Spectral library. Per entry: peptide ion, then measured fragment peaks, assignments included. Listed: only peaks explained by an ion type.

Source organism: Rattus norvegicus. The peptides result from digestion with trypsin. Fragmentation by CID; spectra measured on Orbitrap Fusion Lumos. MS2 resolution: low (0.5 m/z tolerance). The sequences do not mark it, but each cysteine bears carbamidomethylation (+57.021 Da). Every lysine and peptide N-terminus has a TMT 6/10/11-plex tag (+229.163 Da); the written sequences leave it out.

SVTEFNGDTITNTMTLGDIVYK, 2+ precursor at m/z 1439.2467
BEGIN PEAKS
1079.6;100 = b8+
923.6;57 = y6+
1799.1;56 = y14+
751.5;56 = y4+
1585.0;54 = y12+
1800.2;50 = y14+ 13C
1293.7;46 = b10+
1080.6;45 = b8+ 13C
1137.7;42 = y8+
539.4;37 = y2+
1585.9;35 = y12+ 13C
907.5;28 = b6+
1294.8;26 = b10+ 13C
1036.7;25 = y7+
1369.8;24 = y10+
1268.8;23 = y9+
1180.6;23 = b9+
924.6;23 = y6+ 13C
646.4;23 = b4+
638.5;21 = y3+
1508.8;20 = b12+
1483.9;20 = y11+
1394.8;19 = b11+
1275.7;19 = b10-H2O+
1740.9;17 = b14+
1138.7;17 = y8+ 13C
1484.9;17 = y11+ 13C
793.5;16 = b5+
752.5;16 = y4+ 13C
1972.2;15 = y16+ 13C
1370.9;15 = y10+ 13C
1609.9;14 = b13+
1269.8;14 = y9+ 13C
1971.2;13 = y16+
END PEAKS
ID confidence: 0.99

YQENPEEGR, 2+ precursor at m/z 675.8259
BEGIN PEAKS
1119.5;100 = b7+
764.4;90 = b4+
667.0;89 = p-H2O++
990.5;80 = b6+
650.3;74 = b3+
701.3;57 = y6+
958.4;42 = y8+
587.3;41 = y5+
361.1;36 = y3+
1176.5;33 = b8+
232.2;31 = y2+
393.2;22 = b1+
622.3;19 = a3+
521.2;18 = b2+
830.4;16 = y7+
765.3;13 = b4+ 13C
941.4;13 = y8-NH3+
684.2;13 = y6-NH3+
END PEAKS
ID confidence: 0.99

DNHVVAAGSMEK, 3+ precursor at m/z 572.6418
BEGIN PEAKS
505.3;100 = y2+
468.8;98 = b7++
433.1;89 = b6++
566.6;89 = p-H2O+++
497.3;79 = b8++
670.9;71 = b11++
540.7;71 = b9++
597.3;66 = b10-H2O++
780.4;61 = y5+
397.8;57 = b5++
376.3;51 = y1+
348.3;44 = b4++
606.4;40 = b10++
636.4;32 = y3+
723.4;32 = y4+
851.5;19 = y6+
298.7;19 = b3++
922.4;18 = y7+
506.4;17 = y2+ 13C
596.4;15 = b3+
695.4;13 = b4+
781.3;10 = y5+ 13C
762.3;10 = y5-H2O+
511.3;9 = y8++
377.2;9 = y1+ 13C
1021.6;8 = y8+
END PEAKS
ID confidence: 0.99